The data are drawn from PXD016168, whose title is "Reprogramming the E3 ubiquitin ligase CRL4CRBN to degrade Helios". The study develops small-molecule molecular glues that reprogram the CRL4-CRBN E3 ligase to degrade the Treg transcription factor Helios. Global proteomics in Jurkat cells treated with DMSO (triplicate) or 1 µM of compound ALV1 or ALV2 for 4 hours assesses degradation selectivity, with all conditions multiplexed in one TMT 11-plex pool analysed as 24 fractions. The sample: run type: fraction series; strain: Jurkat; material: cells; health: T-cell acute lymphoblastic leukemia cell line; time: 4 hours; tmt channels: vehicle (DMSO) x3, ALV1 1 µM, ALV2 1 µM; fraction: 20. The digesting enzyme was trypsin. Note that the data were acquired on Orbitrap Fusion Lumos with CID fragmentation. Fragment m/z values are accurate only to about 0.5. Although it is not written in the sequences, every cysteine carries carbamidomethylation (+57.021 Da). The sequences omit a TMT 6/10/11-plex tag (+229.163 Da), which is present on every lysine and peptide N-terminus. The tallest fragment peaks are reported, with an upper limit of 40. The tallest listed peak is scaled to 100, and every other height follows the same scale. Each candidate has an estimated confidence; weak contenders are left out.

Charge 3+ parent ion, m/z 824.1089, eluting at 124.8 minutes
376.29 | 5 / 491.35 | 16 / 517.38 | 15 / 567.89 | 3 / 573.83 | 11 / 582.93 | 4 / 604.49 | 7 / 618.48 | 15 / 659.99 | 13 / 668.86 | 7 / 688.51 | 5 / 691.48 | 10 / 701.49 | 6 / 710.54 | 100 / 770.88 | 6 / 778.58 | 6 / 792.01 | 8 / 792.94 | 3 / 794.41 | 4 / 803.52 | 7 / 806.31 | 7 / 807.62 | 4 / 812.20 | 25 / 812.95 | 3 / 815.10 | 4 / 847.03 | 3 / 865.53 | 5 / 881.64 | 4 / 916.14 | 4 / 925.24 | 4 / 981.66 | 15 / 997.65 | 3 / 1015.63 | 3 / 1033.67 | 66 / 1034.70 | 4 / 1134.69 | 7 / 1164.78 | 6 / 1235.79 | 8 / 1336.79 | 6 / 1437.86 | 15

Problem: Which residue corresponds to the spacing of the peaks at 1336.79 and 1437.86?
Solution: Gap of 101.07 observed, consistent with residue mass 101.05 for threonine (T).

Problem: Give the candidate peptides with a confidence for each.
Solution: ASGYLQDSLATTPASSSIDK, confident

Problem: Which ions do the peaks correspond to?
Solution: {"y_1+": 376.29, "y_2+": 491.35, "y_3+": 604.49, "y_4+": 691.48, "y_5+": 778.58, "y_6+": 865.53, "y_8+": 1033.67, "y_8++": 517.38, "y_9+": 1134.69, "y_9++": 567.89, "y_12++": 710.54, "b_9+": 1164.78, "b_9++": 582.93, "b_11+": 1336.79, "b_11++": 668.86, "b_12+": 1437.86, "b_14++": 803.52, "b_15++": 847.03, "y_8-H2O+": 1015.63, "y_12-H2O++": 701.49, "b_11-H2O++": 659.99, "b_14-H2O++": 794.41, "b_16-H2O++": 881.64, "b_17-H2O++": 925.24, "b_18-H2O++": 981.66, "y_10++ or b_10++": 618.48, "y_10+ or b_10+": 1235.79, "y_8+ M+1": 1034.70}

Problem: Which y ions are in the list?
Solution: y1, y2, y3, y4, y5, y6, y8, y9 and y12.

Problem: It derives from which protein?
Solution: Sterol regulatory element-binding protein 1 (SREBF1, P36956), residues 948 to 967.

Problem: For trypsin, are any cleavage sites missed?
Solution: No missed cleavages.

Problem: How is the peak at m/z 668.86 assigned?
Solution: m/z 668.86 is due to b_11++, that is, the first 11 residues (ASGYLQDSLAT), charge 2+.